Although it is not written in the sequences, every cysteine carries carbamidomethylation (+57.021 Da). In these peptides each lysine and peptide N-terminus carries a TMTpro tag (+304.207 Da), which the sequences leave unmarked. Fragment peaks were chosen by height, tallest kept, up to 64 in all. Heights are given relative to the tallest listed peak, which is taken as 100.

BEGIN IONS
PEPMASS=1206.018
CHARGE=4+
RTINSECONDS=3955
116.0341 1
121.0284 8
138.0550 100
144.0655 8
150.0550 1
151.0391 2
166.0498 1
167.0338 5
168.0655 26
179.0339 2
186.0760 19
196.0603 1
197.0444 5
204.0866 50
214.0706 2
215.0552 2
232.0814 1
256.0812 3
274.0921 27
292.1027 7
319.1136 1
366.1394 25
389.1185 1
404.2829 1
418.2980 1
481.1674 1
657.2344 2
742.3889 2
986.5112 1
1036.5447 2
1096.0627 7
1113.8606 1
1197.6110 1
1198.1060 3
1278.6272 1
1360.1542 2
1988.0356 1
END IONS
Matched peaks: none made
Top candidate: unknown
Measured neutral mass: 4820.043 Da

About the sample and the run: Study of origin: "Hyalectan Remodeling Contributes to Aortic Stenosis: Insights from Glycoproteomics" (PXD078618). Organism: Homo sapiens. Recorded for this sample: material: aortic valve leaflet; extract: guanidine HCl extract, glycopeptide enriched (HILIC-Z); multiplexed groups: control valve, noncalcified and calcified regions of diseased valve, pooled reference. The proteins underwent trypsin digestion. Acquisition details: instrument Orbitrap Ascend, fragmentation HCD.